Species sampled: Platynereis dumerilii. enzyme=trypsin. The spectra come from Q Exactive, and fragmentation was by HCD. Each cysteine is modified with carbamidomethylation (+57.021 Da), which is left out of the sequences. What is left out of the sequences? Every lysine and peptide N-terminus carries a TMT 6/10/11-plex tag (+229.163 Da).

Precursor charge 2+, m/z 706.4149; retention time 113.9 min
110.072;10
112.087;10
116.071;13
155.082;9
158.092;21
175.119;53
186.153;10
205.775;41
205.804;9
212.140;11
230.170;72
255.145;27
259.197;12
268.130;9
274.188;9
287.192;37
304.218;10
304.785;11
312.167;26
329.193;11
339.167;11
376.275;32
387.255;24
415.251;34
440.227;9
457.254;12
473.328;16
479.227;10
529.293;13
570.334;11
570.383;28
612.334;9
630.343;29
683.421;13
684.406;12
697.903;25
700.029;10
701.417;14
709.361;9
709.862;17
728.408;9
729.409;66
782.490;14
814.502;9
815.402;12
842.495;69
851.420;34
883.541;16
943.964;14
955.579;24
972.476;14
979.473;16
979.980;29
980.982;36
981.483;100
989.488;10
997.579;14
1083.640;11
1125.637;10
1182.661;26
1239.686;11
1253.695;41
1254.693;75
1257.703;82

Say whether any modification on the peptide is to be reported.
No modifications to list.

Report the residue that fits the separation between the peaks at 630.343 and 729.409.
Spacing 99.066 -> valine (V), residue mass 99.068.

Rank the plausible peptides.
GQNTVLIQGPR
Assignment confidence: very strong, 99%
Could also be: none found

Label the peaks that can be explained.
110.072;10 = none
112.087;10 = imm(R-NH3)
116.071;13 = none
155.082;9 = none
158.092;21 = y1-NH3
175.119;53 = y1
186.153;10 = none
205.775;41 = none
205.804;9 = none
212.140;11 = none
230.170;72 = cleaved tag
255.145;27 = y2-NH3
259.197;12 = a1
268.130;9 = none
274.188;9 = none
287.192;37 = b1
304.218;10 = none
304.785;11 = none
312.167;26 = y3-NH3
329.193;11 = y3
339.167;11 = none
376.275;32 = none
387.255;24 = a2
415.251;34 = b2
440.227;9 = y4-NH3
457.254;12 = y4
473.328;16 = none
479.227;10 = none
529.293;13 = b3
570.334;11 = y5
570.383;28 = none
612.334;9 = b4-H2O
630.343;29 = b4
683.421;13 = y6
684.406;12 = none
697.903;25 = parent-NH3++
700.029;10 = none
701.417;14 = a5
709.361;9 = none
709.862;17 = none
728.408;9 = none
729.409;66 = b5
782.490;14 = y7
814.502;9 = a6
815.402;12 = none
842.495;69 = b6
851.420;34 = none
883.541;16 = y8
943.964;14 = none
955.579;24 = b7
972.476;14 = none
979.473;16 = none
979.980;29 = none
980.982;36 = none
981.483;100 = none
989.488;10 = none
997.579;14 = y9
1083.640;11 = b8
1125.637;10 = y10
1182.661;26 = none
1239.686;11 = none
1253.695;41 = none
1254.693;75 = none
1257.703;82 = none

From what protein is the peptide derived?
Large ribosomal subunit protein uL15/eL18 domain-containing protein (A4VB15), residues 101 to 111.